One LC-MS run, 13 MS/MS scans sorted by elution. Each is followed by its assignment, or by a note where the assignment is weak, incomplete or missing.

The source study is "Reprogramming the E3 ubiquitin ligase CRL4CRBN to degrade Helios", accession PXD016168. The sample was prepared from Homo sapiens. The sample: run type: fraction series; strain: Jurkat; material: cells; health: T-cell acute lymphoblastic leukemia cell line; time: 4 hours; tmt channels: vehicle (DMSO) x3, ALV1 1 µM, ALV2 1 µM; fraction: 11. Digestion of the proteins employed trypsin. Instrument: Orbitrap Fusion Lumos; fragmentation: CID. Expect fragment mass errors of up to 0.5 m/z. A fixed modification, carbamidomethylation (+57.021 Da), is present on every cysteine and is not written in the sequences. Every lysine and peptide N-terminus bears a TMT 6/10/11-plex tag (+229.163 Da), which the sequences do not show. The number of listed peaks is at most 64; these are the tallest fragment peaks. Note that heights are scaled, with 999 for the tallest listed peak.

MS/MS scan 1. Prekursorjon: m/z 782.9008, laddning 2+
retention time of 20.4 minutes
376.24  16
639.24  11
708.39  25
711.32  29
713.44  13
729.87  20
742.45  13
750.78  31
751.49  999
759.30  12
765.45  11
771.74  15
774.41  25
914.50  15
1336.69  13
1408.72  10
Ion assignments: no assignments
Candidate sequences: no reliable match
Observed mass: 1563.787 Da

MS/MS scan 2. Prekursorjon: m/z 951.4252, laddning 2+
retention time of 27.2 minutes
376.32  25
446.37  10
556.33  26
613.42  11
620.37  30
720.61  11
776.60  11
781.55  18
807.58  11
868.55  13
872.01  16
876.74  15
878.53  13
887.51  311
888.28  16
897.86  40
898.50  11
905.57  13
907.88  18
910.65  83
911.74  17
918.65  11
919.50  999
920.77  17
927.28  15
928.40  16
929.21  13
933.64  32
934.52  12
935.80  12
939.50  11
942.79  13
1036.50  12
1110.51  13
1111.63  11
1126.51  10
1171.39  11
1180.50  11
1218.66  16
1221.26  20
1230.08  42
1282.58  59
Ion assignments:
620.37,b(3)
887.51,y(8)-18
1282.58,y(11)
Candidate sequences: {"M[Oxidation]QDTM[Oxidation]EENSESALR": "90%"}
PTMs: oxidation on M1 and oxidation on M5
Precursor mass error: +0.7 ppm
Cleavages seen: 1 of 13
Protein match: Tyrosine-protein phosphatase non-receptor type 2 (PTPN2, P17706)
Protein positions: 337-350
Species: Homo sapiens
Observed mass: 1900.836 Da

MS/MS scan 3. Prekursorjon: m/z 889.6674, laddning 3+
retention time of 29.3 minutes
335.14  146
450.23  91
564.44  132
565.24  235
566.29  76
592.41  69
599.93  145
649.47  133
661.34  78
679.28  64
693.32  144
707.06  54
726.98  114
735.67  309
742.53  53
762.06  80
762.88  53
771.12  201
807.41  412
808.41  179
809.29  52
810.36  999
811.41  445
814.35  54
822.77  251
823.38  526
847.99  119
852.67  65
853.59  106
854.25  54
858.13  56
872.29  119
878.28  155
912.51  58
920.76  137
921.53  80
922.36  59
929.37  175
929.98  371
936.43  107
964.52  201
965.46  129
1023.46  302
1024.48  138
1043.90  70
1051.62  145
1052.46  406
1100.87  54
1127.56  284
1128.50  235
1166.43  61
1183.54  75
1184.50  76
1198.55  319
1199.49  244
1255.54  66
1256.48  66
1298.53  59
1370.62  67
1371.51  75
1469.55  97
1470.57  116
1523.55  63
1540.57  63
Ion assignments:
335.14,y(2)
450.23,y(3)
564.44,b(7)^2
565.24,y(4)
566.29,y(4) M+1
592.41,y(9)^2
599.93,b(8)^2
649.47,y(10)^2
661.34,b(3)-18
679.28,b(3)
693.32,y(5)
707.06,y(11)^2
735.67,y(12)^2
762.06,y(13)-18^2
771.12,y(13)^2
807.41,y(6)
808.41,y(6) M+1
810.36,b(4)
811.41,b(4) M+1
822.77,b(12)^2
929.37,y(16)^2
936.43,y(7)
964.52,b(6)
965.46,b(6) M+1
1023.46,y(8)
1024.48,y(8) M+1
1127.56,b(7)
1128.50,b(7) M+1
1166.43,y(9)-17
1183.54,y(9)
1198.55,b(8)
1199.49,b(8) M+1
1255.54,b(9)
1256.48,b(9) M+1
1370.62,b(10)
1469.55,y(12)
1523.55,y(13)-17
1540.57,y(13)
Candidate sequences: {"CECMPGYAGDNCSENQDDCR": "99%"}
PTMs: only the fixed ones
Precursor mass error: +1.5 ppm
Cleavages seen: 15 of 19
Protein match: Slit homolog 1 protein (SLIT1, O75093)
Protein positions: 1069-1088
Species: Homo sapiens
Observed mass: 2665.980 Da

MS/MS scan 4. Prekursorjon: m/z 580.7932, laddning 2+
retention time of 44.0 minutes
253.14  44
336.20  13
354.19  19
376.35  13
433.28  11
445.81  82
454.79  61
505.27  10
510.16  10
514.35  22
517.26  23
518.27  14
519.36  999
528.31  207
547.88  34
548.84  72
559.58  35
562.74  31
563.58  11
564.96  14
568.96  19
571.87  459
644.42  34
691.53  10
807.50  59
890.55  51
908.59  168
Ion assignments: no assignments
Candidate sequences: unknown
Observed mass: 1159.572 Da

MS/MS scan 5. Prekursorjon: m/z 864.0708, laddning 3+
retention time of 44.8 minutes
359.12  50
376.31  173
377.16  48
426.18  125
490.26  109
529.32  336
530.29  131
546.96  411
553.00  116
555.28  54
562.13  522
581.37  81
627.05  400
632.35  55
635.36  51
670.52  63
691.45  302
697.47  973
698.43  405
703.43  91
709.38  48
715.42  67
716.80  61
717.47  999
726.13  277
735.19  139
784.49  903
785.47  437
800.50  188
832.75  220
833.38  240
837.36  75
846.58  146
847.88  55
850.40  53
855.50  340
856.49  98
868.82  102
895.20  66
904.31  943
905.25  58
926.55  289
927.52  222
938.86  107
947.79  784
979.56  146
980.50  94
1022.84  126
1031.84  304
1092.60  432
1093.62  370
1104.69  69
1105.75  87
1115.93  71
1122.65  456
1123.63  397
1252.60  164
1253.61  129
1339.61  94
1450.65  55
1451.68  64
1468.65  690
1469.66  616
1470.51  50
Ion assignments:
490.26,b(7)^2
529.32,y(5)
530.29,y(5) M+1
546.96,b(8)^2
553.00,y(12)-18^2
562.13,y(12)^2
632.35,b(4)
697.47,y(7)
698.43,y(7) M+1
703.43,b(5)
726.13,b(11)-18^2
735.19,b(11)^2
784.49,y(8)
785.47,y(8) M+1
832.75,b(13)^2
850.40,b(6)
855.50,y(9)
856.49,y(9) M+1
868.82,b(14)^2
895.20,b(15)-18^2
904.31,b(15)^2
926.55,y(10)
947.79,b(16)^2
979.56,b(7)
980.50,b(7) M+1
1031.84,b(18)^2
1092.60,b(8)
1093.62,b(8) M+1
1104.69,y(12)-18
1122.65,y(12)
1123.63,y(12) M+1
1252.60,b(9)
1253.61,b(9) M+1
1339.61,b(10)
1450.65,b(11)-18
1468.65,b(11)
1469.66,b(11) M+1
Candidate sequences: {"SEGEAM[Oxidation]EICSEPVAASPAPAGER": "99%"}
PTMs: oxidation on M6
Precursor mass error: +0.6 ppm
Cleavages seen: 13 of 22
Protein match: Zinc finger protein 511 (ZNF511, Q8NB15)
Protein positions: 199-221
Species: Homo sapiens
Observed mass: 2589.191 Da

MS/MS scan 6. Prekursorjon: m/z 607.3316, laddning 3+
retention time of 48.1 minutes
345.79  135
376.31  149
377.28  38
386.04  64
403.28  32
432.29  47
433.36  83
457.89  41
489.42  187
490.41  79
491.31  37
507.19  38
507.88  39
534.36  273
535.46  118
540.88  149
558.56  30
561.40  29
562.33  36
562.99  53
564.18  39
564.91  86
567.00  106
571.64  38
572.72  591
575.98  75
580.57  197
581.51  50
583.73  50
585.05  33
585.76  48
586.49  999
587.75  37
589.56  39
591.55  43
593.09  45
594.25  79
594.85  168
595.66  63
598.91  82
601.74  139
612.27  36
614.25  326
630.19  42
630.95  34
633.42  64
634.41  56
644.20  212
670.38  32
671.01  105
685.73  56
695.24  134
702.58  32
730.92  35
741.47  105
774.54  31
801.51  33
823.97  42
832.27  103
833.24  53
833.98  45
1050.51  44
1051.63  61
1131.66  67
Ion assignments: no assignments
Candidate sequences: unidentified
Observed mass: 1818.973 Da

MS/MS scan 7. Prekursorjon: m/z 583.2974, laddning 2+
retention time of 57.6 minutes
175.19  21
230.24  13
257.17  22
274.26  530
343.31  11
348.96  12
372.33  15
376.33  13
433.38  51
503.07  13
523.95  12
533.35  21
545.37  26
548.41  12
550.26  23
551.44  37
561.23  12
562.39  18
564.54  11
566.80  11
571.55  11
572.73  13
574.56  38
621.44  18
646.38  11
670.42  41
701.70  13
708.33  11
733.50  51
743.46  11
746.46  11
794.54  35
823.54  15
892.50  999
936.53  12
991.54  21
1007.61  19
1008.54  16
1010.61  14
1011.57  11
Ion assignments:
175.19,y(1)
257.17,y(2)-17
274.26,y(2)
545.37,b(2)
574.56,p-18^2
733.50,y(6)-17
892.50,b(5)
991.54,b(6)
Candidate sequences: {"WETMDVR": "95%"}
PTMs: only the fixed ones
Precursor mass error: +0.2 ppm
Cleavages seen: 3 of 6
Observed mass: 1164.580 Da

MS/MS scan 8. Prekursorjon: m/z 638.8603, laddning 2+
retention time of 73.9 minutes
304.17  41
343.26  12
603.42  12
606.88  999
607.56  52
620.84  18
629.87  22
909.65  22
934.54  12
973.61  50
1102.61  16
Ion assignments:
304.17,y(2)
343.26,b(1)
603.42,b(3)
629.87,p-18^2
934.54,y(8)
973.61,b(7)
1102.61,b(8)
Candidate sequences: {"LLM[Oxidation]IAGEER": "90%"}
PTMs: oxidation on M3
Precursor mass error: +0.1 ppm
Cleavages seen: 4 of 8
Protein match: Citron Rho-interacting kinase (CIT, O14578)
Protein positions: 1644-1652
Species: Homo sapiens
Observed mass: 1275.706 Da

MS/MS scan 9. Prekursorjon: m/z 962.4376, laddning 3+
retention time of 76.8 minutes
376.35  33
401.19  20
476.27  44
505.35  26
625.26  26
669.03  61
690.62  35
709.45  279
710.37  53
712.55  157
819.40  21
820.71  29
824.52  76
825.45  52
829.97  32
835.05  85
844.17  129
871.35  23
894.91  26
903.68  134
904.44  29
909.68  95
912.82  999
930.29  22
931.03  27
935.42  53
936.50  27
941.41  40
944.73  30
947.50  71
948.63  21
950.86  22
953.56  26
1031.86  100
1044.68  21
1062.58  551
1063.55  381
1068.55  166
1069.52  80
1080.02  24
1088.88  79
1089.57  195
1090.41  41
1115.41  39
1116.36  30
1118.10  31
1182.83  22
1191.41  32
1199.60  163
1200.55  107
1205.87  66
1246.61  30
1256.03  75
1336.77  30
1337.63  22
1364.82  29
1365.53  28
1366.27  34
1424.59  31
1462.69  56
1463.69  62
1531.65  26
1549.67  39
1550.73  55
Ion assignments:
376.35,y(1)
476.27,b(2)
505.35,y(2)
709.45,y(4)
710.37,y(4) M+1
712.55,y(10)^2
824.52,y(5)
825.45,y(5) M+1
835.05,b(13)-18^2
844.17,b(13)^2
903.68,y(14)-18^2
909.68,b(14)^2
912.82,y(14)^2
935.42,y(6)-18
947.50,b(6)
948.63,b(6) M+1
953.56,y(6)
1031.86,b(16)^2
1062.58,b(7)
1063.55,b(7) M+1
1068.55,y(7)
1069.52,y(7) M+1
1080.02,b(17)-18^2
1199.60,y(8)
1200.55,y(8) M+1
1246.61,b(9)
1336.77,y(9)
1337.63,y(9) M+1
1462.69,b(11)
1463.69,b(11) M+1
1549.67,b(12)
Candidate sequences: {"MDTIQEDPSTDSHMDEDGFEK": "99%"}
PTMs: only the fixed ones
Precursor mass error: +4.3 ppm
Cleavages seen: 13 of 20
Protein match: Disintegrin and metalloproteinase domain-containing protein 17 (ADAM17, P78536)
Protein positions: 759-779
Species: Homo sapiens
Observed mass: 2884.291 Da

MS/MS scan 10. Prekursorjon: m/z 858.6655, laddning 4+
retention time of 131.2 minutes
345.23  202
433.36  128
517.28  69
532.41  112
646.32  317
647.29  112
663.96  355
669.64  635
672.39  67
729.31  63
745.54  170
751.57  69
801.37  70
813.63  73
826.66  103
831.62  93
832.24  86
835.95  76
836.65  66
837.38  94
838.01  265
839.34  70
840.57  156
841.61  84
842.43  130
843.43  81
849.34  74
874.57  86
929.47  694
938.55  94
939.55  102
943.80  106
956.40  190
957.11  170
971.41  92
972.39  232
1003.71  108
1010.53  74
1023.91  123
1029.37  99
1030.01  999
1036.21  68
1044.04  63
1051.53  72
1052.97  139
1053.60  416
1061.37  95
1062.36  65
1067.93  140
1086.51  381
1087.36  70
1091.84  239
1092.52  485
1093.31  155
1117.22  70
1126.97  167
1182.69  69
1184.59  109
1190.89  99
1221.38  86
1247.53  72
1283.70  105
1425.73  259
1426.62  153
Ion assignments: no assignments
Candidate sequences: no confident match
Observed mass: 3430.633 Da

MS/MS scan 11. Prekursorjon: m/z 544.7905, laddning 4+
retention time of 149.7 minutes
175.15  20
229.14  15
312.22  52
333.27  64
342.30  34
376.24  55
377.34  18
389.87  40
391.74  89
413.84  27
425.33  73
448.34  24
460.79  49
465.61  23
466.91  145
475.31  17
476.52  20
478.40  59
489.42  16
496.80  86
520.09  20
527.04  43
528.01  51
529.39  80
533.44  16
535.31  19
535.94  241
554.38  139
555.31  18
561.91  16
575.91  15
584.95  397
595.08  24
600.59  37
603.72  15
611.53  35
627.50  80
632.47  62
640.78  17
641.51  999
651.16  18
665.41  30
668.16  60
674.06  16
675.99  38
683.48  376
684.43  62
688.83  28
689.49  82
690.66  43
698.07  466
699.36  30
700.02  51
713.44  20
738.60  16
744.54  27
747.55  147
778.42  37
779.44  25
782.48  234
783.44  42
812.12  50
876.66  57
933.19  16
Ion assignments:
175.15,y(1)
312.22,y(2)
333.27,a(1)
342.30,y(5)^2
391.74,y(6)^2
413.84,b(5)^2
425.33,y(3)
448.34,y(7)^2
475.31,b(2)
478.40,b(6)^2
529.39,y(13)-18^3 or y(13)-17^3
554.38,y(4)
555.31,y(4) M+1
584.95,b(8)^2
611.53,y(10)^2
641.51,b(9)^2
665.41,y(5)-18
675.99,y(11)^2
683.48,y(5)
684.43,y(5) M+1
689.49,b(4)
690.66,b(4) M+1
698.07,b(10)^2
744.54,y(12)^2
747.55,b(11)^2
782.48,y(6)
783.44,y(6) M+1
812.12,b(12)^2
876.66,b(13)^2
Candidate sequences: {"MNVDHEVNLLVEEIHR": "99%"}
PTMs: only the fixed ones
Precursor mass error: +0.9 ppm
Cleavages seen: 12 of 15
Protein match: Costars family protein ABRACL (ABRACL, Q9P1F3)
Protein positions: 1-16
Species: Homo sapiens
Observed mass: 2175.133 Da

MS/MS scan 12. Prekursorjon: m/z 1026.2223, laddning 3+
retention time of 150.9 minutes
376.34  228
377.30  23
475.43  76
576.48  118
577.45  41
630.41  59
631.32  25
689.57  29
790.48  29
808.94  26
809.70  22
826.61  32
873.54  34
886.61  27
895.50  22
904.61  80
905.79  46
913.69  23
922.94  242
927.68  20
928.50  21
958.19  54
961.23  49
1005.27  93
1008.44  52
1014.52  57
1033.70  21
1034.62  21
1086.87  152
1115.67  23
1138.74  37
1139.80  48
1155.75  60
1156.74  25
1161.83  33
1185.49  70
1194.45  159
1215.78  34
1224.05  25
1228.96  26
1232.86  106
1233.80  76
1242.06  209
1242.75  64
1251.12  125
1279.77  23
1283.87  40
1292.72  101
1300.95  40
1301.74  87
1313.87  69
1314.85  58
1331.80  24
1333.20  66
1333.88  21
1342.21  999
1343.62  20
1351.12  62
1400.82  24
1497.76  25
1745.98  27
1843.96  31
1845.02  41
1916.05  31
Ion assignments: no assignments
Candidate sequences: unknown
Observed mass: 3075.645 Da

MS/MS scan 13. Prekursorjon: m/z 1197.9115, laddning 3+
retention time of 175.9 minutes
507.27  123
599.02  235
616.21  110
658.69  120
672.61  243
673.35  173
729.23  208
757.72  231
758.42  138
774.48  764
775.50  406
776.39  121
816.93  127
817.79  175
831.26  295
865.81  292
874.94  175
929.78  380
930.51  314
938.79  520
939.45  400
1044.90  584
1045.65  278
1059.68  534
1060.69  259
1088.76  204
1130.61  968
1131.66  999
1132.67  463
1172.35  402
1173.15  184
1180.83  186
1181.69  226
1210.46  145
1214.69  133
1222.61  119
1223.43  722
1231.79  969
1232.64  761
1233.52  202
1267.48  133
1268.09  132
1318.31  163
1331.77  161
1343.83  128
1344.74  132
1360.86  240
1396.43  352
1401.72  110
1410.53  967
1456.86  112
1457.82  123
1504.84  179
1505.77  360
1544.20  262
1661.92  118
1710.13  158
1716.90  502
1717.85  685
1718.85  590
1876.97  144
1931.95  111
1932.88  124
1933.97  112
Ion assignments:
507.27,y(4)
599.02,b(10)^2
672.61,b(11)^2
673.35,b(5)
729.23,b(12)^2
757.72,b(13)^2
774.48,y(7)
775.50,y(7) M+1
831.26,b(14)^2
929.78,b(16)-18^2
938.79,b(16)^2
1044.90,b(18)^2
1059.68,b(9)
1060.69,b(9) M+1
1130.61,y(10)
1131.66,b(20)^2
1172.35,b(21)-18^2
1214.69,y(11)-17
1222.61,b(22)-18^2
1231.79,b(22)^2 or y(11)
1267.48,y(23)^2
1343.83,b(11)
1344.74,b(11) M+1
1456.86,b(12)
1504.84,y(14)
1716.90,y(16)
1931.95,y(18)
1932.88,y(18) M+1
Candidate sequences: {"SNGQGSALDHFLGFSQPDSSVTPCVPAVSMNR": "99%"}
PTMs: only the fixed ones
Precursor mass error: +1.2 ppm
Cleavages seen: 13 of 31
Protein match: GTPase Era, mitochondrial (ERAL1, O75616)
Protein positions: 63-94
Species: Homo sapiens
Observed mass: 3590.713 Da